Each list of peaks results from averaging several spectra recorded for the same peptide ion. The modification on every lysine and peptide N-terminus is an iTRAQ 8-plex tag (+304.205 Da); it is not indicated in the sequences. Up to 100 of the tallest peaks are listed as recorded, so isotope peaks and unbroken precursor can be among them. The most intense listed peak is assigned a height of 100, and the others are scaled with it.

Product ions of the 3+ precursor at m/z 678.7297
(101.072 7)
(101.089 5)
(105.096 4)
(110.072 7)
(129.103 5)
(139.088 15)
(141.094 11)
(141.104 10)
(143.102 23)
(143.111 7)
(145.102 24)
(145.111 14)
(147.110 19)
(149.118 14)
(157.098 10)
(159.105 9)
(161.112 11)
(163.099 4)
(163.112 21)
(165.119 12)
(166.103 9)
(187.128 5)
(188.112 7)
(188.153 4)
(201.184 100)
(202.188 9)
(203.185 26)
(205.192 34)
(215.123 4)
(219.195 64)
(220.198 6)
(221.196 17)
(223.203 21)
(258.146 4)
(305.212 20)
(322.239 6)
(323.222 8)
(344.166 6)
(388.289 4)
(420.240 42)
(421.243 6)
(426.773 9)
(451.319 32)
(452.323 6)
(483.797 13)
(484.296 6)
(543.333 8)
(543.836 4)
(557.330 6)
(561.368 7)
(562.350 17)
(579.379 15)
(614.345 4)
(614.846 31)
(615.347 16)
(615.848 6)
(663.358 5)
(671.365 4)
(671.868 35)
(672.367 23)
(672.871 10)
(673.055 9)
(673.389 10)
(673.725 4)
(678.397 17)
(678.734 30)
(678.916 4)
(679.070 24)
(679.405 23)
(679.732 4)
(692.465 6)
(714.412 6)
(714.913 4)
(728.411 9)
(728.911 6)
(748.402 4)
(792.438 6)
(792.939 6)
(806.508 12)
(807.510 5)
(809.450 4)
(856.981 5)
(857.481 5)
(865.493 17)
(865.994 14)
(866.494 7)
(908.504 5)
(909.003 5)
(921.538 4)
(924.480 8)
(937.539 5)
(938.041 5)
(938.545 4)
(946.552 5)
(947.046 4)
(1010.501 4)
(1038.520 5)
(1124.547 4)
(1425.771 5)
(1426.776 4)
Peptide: DKNFDNIQK
ID confidence: 0.99
Molecular formula: C69[13C]21H148N23[15N]3O26 | Calculated monoisotopic mass: 2033.1674 Da | Backbone bonds with an ion: 8 of 8 | Protein's organism: Escherichia coli | Residues the ladder does not order: none
Peak annotations:
mz,ion
451.319,y(1)
579.379,y(2)
692.465,y(3)
806.508,y(4)
921.538,y(5)
420.240,b(1)
426.773,b(2)^2
483.797,b(3)^2
557.330,b(4)^2
614.846,b(5)^2
671.868,b(6)^2
728.411,b(7)^2
792.438,b(8)^2
561.368,y(2)-H2O
562.350,y(2)-NH3
663.358,b(6)-NH3^2
673.055,p-NH3^3
678.734,p^3
809.450,internal KNFD
101.072,Imm-Q
305.212,cleaved tag
421.243,b(1) isotope
452.323,y(1) isotope
484.296,b(3)^2 isotope
615.347,b(5)^2 isotope
615.848,b(5)^2 2nd isotope
672.367,b(6)^2 isotope
672.871,b(6)^2 2nd isotope
673.389,p-NH3^3 isotope
673.725,p-NH3^3 2nd isotope
679.070,p^3 isotope
679.405,p^3 2nd isotope
679.732,p^3 3rd isotope
728.911,b(7)^2 isotope
792.939,b(8)^2 isotope
807.510,y(4) isotope

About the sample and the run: Taxonomy: Escherichia coli. Fragmentation was carried out by HCD.